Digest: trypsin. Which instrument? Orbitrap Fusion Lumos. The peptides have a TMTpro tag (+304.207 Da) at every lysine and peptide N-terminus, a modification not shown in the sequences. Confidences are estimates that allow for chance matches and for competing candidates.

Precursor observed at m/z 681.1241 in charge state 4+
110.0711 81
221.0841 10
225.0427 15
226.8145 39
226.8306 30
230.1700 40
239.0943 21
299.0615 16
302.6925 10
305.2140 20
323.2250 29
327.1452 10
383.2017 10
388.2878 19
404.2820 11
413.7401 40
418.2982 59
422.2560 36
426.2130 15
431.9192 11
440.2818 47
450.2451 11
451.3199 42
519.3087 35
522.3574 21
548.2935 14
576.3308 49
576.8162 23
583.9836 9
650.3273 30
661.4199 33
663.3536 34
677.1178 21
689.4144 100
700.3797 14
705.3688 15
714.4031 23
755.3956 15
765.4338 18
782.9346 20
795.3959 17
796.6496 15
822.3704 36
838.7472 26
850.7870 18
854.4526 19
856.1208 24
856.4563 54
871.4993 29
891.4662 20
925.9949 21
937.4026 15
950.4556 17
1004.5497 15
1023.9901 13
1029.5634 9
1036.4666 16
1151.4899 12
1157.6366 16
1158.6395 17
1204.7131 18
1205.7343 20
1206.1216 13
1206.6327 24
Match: LWD(-18.01)AVTGQHDKDDQAK, 0.85; or something else, 0.15
Modified residues: dehydration on D3
Backbone bonds with an ion: 8 of 15
Precursor neutral mass: 2720.467 Da
Annotated peaks:
110.0711 81 Imm-H
221.0841 10 none
225.0427 15 none
226.8145 39 none
226.8306 30 none
230.1700 40 none
239.0943 21 none
299.0615 16 none
302.6925 10 none
305.2140 20 intact tag
323.2250 29 none
327.1452 10 none
383.2017 10 none
388.2878 19 none
404.2820 11 none
413.7401 40 none
418.2982 59 b1+
422.2560 36 none
426.2130 15 none
431.9192 11 none
440.2818 47 none
450.2451 11 none
451.3199 42 y1+
519.3087 35 none
522.3574 21 y2+
548.2935 14 none
576.3308 49 none
576.8162 23 none
583.9836 9 y10+++
650.3273 30 none
661.4199 33 none
663.3536 34 none
677.1178 21 none
689.4144 100 none
700.3797 14 none
705.3688 15 none
714.4031 23 y7++
755.3956 15 none
765.4338 18 none
782.9346 20 y8++
795.3959 17 none
796.6496 15 none
822.3704 36 none
838.7472 26 none
850.7870 18 none
854.4526 19 none
856.1208 24 none
856.4563 54 none
871.4993 29 b5+
891.4662 20 none
925.9949 21 y11++
937.4026 15 none
950.4556 17 none
1004.5497 15 none
1023.9901 13 none
1029.5634 9 b7+
1036.4666 16 none
1151.4899 12 none
1157.6366 16 b8+
1158.6395 17 b8+ isotope
1204.7131 18 none
1205.7343 20 none
1206.1216 13 none
1206.6327 24 none